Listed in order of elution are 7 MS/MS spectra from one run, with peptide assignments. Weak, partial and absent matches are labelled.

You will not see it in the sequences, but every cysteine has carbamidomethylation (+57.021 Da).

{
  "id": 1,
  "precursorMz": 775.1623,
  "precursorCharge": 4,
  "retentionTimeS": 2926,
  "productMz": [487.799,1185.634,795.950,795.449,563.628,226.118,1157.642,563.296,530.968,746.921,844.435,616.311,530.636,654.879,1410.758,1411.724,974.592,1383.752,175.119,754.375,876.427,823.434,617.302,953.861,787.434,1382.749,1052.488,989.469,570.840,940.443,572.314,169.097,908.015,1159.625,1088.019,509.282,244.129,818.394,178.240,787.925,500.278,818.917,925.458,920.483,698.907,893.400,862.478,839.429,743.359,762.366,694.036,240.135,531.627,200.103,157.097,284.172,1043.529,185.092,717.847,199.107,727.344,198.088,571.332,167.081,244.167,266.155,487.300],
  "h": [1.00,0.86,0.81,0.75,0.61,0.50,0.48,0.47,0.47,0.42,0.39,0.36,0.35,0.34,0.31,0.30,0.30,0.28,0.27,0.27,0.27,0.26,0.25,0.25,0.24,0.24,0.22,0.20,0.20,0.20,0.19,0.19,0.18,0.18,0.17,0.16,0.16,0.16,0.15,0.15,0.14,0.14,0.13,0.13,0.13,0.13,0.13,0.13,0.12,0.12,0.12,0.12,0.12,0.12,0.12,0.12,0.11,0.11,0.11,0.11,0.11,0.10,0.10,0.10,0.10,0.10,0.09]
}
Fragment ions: y(9)++ = 487.799; b(13) = 1185.634; y(16)-H3PO4++ isotope = 795.950; y(16)-H3PO4++ = 795.449; y(16)+++ isotope = 563.628; b(3)-H2O = 226.118; a(13) = 1157.642; y(16)+++ = 563.296; y(15)-H3PO4++ = 746.921; y(16)++ = 844.435; y(13)-H3PO4++ = 654.879; b(15) = 1410.758; y(9) = 974.592; a(15) isotope = 1383.752; y(1) = 175.119; b(9) = 823.434; a(15) = 1382.749; y(11)-H3PO4++ = 570.840; b(6) = 572.314; internal PA = 169.097; y(18)-H3PO4++ = 908.015; b(11)++ = 509.282; b(3) = 244.129; b(11)-H2O++ = 500.278; b(10) = 920.483; internal PS-CO = 157.097; internal PS = 185.092; internal PS-H2O = 167.081
Peptide: AATATRPPGPPPAPQPPSPAPS(ph)PPPRPALAR
ID confidence: 90%
Calculated monoisotopic mass: 3096.6022 Da
Bonds covered: 9 of 30
Precursor neutral mass: 3096.620 Da
Stretches of unproven order: A1-T3, A4-R6, P7-G9, P12-A13, P14-Q15, P16-S22, P23-A30

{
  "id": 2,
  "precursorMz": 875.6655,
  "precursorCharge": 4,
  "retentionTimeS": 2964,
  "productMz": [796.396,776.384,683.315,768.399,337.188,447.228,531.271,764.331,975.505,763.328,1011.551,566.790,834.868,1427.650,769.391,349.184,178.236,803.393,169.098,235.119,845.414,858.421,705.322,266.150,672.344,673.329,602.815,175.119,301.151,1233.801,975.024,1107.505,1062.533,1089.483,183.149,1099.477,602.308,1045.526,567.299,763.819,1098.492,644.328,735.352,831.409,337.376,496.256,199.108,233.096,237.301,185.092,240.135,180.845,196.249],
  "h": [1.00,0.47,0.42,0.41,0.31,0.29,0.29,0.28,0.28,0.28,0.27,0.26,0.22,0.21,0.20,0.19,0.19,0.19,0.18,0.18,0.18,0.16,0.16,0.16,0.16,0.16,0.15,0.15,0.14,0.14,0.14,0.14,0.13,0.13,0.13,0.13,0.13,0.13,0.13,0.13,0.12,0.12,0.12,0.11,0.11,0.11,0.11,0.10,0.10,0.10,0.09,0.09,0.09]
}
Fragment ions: b(7) = 796.396; y(7) = 776.384; b(6) = 683.315; a(7) = 768.399; internal PPAA = 337.188; b(8)++ = 447.228; b(10)++ = 531.271; y(14)++ = 763.328; b(11)++ = 566.790; y(14)-H3PO4 = 1427.650; y(3) = 349.184; internal PA = 169.098; internal PH = 235.119; y(8)-H3PO4 = 845.414; internal PPA = 266.150; b(14)-H2O++ = 672.344; b(12)++ isotope = 602.815; y(1) = 175.119; internal AATG = 301.151; y(22)-H2O++ = 1089.483; b(12)++ = 602.308; y(22)++ = 1098.492; b(13)-NH3++ = 644.328; internal PS = 185.092; internal PAA = 240.135
Peptide: RPGNEELPPAAATGATSLVAAPHSSSSS(ph)PSKDSSR
ID confidence: 80%
Precursor neutral mass: 3498.633 Da

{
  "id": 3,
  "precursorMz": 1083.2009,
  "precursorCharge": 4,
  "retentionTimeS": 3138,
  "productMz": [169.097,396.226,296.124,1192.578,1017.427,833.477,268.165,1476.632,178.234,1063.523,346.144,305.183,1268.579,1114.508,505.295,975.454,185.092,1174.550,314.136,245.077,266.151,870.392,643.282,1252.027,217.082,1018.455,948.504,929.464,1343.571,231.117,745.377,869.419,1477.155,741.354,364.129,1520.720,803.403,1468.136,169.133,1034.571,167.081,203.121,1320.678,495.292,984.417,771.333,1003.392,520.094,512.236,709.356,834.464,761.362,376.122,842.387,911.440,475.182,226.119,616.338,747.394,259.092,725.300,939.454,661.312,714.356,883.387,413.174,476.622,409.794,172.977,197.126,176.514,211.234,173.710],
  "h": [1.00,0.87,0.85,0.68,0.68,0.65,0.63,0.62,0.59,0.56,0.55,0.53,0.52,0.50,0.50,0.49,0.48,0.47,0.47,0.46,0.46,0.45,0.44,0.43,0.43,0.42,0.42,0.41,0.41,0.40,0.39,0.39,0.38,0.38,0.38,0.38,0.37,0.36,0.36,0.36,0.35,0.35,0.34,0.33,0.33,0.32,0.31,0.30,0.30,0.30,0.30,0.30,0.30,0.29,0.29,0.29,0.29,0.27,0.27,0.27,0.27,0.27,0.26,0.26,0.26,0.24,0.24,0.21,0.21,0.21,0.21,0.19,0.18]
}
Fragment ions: internal PAVQ = 396.226; internal PSE-H2O = 296.124; y(11) = 1192.578; y(8) = 833.477; internal PAV = 268.165; y(26)-H3PO4++ = 1476.632; y(10) = 1063.523; b(3) = 346.144; y(3) = 305.183; y(20)-NH3++ = 1114.508; y(5) = 505.295; y(18)-NH3++ = 975.454; y(11)-H2O = 1174.550; internal PSE = 314.136; b(8) = 870.392; b(6) = 643.282; y(22)-NH3++ = 1252.027; y(9) = 948.504; y(24)-H3PO4++ = 1343.571; b(2) = 231.117; internal PVS(ph) = 364.129; y(14) = 1520.720; a(2) = 203.121; y(12) = 1320.678; b(4) = 475.182; y(6)-H2O = 616.338
Peptide: VMDEPAVQPSEPVS(ph)PS(ph)CDYDTETDEAKEDDAKESLSAK
ID confidence: 25%
Runners-up: VMDEPAVQPSEPVS(ph)PSCDYDT(ph)ETDEAKEDDAKESLSAK, 20%; VMDEPAVQPSEPVS(ph)PSCDYDTET(ph)DEAKEDDAKESLSAK, 15%; VMDEPAVQPS(ph)EPVSPS(ph)CDYDTETDEAKEDDAKESLSAK, 5%
Precursor neutral mass: 4328.774 Da

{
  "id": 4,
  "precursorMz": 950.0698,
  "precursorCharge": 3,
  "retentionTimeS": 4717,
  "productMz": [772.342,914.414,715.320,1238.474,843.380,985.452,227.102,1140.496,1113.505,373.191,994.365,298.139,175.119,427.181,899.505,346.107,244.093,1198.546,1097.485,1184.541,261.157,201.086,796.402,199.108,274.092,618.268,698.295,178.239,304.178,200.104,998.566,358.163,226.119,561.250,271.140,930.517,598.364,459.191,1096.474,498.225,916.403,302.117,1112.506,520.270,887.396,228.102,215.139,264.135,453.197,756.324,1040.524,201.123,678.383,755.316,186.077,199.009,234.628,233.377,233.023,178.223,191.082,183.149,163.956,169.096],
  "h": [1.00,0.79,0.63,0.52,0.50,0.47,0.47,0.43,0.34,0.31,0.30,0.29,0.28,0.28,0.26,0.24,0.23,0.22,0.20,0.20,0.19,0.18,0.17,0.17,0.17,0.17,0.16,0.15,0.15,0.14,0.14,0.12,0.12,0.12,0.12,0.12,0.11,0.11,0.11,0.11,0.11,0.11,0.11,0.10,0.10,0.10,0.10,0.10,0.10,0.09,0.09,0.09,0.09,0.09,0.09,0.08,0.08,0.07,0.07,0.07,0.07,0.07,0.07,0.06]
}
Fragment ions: y(7) = 772.342; y(9) = 914.414; y(6) = 715.320; b(9) = 1238.474; y(8) = 843.380; y(10) = 985.452; internal PE = 227.102; b(9)-H3PO4 = 1140.496; y(11) = 1113.505; b(7)-H2O = 994.365; internal PEA = 298.139; y(1) = 175.119; internal EPEA = 427.181; y(12) = 1184.541; internal EA = 201.086; internal PE-CO = 199.108; y(5) = 618.268; y(6)-NH3 = 698.295; b(2) = 304.178; internal AQ = 200.104; y(6)++ = 358.163; internal AGP = 226.119; y(4) = 561.250; internal AQA = 271.140; y(11)-NH3 = 1096.474; b(4)-H3PO4 = 520.270; internal PEPE = 453.197; y(7)-NH3 = 755.316
Peptide: RFS(ph)FCFSPEPEAEAQAAAGPGPCER
ID confidence: 65%
Runners-up: RFSFCFS(ph)PEPEAEAQAAAGPGPCER, 30%
Precursor neutral mass: 2847.188 Da

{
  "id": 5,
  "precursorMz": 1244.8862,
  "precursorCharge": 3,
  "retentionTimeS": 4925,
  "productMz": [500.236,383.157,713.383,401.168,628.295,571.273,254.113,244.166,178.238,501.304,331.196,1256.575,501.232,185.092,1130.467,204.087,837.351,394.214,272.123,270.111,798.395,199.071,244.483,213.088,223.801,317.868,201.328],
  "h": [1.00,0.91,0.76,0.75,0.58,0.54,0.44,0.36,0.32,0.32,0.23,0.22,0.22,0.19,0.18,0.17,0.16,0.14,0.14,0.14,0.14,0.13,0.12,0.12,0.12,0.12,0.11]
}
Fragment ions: b(5) = 500.236; b(4)-H2O = 383.157; y(7) = 713.383; b(4) = 401.168; b(7) = 628.295; b(6) = 571.273; b(3)-H2O = 254.113; y(2) = 244.166; y(5) = 501.304; y(3) = 331.196; b(2) = 185.092; b(3) = 272.123; internal PDG = 270.111; b(9) = 798.395; internal PD = 213.088
Peptide: (ac)-AASEVAGLGAGT(ph)PS(ph)PSESSALCASKSDESLPDGLSPK
ID confidence: 10%
Runners-up: (ac)-AASEVAGLGAGTPS(ph)PSESSALCASKSDES(ph)LPDGLSPK, 10%; (ac)-AASEVAGLGAGT(ph)PSPSESSALCASKSDES(ph)LPDGLSPK, 5%; (ac)-AASEVAGLGAGTPS(ph)PSESSALCASKS(ph)DESLPDGLSPK, 5%
Precursor neutral mass: 3731.637 Da

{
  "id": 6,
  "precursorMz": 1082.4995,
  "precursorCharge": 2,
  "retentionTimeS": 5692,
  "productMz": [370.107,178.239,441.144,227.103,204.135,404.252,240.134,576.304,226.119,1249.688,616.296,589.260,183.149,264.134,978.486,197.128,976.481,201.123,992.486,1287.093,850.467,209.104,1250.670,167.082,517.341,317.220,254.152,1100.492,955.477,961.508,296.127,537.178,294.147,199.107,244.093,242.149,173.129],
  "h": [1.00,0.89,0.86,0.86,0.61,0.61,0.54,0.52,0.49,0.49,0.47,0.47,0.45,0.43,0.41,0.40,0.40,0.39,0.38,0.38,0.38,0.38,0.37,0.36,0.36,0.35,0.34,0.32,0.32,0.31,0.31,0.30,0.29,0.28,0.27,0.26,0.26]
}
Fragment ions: y(2) = 204.135; y(4) = 404.252; y(12) = 1249.688; y(8) = 850.467; y(5) = 517.341; y(3) = 317.220; y(9)-NH3 = 961.508; b(2) = 242.149
Peptide: QLS(ph)PES(ph)LGTLQFGELSLGK
ID confidence: 90%
Calculated monoisotopic mass: 2162.9902 Da
Bonds covered: 7 of 18
Precursor neutral mass: 2162.984 Da
Stretches of unproven order: Q1-L2, S3-L7, G8-Q11, F12-E14, G18-K19

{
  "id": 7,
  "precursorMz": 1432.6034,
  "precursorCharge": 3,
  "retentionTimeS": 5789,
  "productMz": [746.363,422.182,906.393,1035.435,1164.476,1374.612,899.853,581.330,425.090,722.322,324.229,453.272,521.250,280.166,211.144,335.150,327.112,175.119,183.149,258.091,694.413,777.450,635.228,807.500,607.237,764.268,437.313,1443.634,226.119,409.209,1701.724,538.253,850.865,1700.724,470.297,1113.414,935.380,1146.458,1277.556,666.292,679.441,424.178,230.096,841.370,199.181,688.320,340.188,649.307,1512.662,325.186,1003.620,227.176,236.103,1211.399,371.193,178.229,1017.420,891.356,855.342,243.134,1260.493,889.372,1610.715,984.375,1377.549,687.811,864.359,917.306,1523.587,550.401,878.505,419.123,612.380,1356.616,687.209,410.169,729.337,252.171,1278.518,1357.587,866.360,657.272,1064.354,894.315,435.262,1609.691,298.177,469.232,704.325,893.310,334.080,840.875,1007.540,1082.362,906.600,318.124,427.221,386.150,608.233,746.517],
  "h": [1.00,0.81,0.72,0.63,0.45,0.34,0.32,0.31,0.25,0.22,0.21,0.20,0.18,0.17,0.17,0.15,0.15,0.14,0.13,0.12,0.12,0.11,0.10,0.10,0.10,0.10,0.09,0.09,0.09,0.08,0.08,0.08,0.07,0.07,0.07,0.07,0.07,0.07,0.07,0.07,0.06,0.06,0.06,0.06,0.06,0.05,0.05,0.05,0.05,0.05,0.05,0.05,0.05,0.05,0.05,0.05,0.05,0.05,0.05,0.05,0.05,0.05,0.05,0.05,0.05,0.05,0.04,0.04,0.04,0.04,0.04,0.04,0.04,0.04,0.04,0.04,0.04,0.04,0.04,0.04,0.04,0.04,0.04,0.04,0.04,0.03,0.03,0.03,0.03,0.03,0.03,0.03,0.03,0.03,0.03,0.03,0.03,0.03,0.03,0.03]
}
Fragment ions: y(6) = 746.363; y(3) = 422.182; y(7) = 906.393; y(8) = 1035.435; y(9) = 1164.476; y(11) = 1374.612; y(14)++ = 899.853; internal PLLEQ = 581.330; internal PCS(ph) = 425.090; y(12)-H3PO4++ = 722.322; b(3) = 324.229; internal PLLE = 453.272; y(4) = 521.250; internal PVT-H2O = 280.166; internal IP = 211.144; y(2) = 335.150; y(1) = 175.119; internal IP-CO = 183.149; internal PC = 258.091; internal PCS(ph)PL = 635.228; b(7) = 807.500; internal PCS(ph)PLE = 764.268; b(4) = 437.313; y(12)-H3PO4 = 1443.634; internal QP = 226.119; y(14)-H3PO4 isotope = 1701.724; y(14)-H3PO4++ = 850.865; y(14)-H3PO4 = 1700.724; y(15)++ = 935.380; y(9)-H2O = 1146.458; y(10) = 1277.556; b(6) = 679.441; internal PC-CO = 230.096; a(2) = 199.181; internal PLE = 340.188; y(5) = 649.307; internal QPV = 325.186; b(9) = 1003.620; b(2) = 227.176; internal LEQ = 371.193; y(8)-H2O = 1017.420; internal LE = 243.134; y(20)-NH3++ = 1260.493; y(7)-NH3 = 889.372; y(16)-NH3++ = 984.375; y(11)++ = 687.811; b(5) = 550.401; internal EEC = 419.123; y(11)-H2O = 1356.616; internal FFD = 410.169; y(6)-NH3 = 729.337; y(11)-NH3 = 1357.587; internal PVTEDD = 657.272; internal PVT = 298.177; internal PLEE = 469.232; y(2)-NH3 = 318.124; internal PVTE = 427.221; internal CPQ = 386.150
Peptide: LIPLLEQPVTEDDS(ph)EEEFFDAPCS(ph)PLEECPQVSCR
ID confidence: 50%
Runners-up: LIPLLEQPVT(ph)EDDSEEEFFDAPCS(ph)PLEECPQVSCR, 50%
Precursor neutral mass: 4294.788 Da

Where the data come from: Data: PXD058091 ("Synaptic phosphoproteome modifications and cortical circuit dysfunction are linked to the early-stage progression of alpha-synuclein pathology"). The sample was obtained from Mus musculus. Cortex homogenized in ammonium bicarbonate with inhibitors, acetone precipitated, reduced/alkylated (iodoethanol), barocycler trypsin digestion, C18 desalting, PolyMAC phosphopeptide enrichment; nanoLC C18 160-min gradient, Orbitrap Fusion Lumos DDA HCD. Sample conditions: strain: C57; material: sensorimotor cortex homogenate; treatment: monomeric alpha-synuclein (control); time: 3 months post-injection; extract: phosphopeptide enrichment (PolyMAC). Proteolytic enzyme: trypsin. Instrument and fragmentation method: Orbitrap Fusion Lumos, HCD.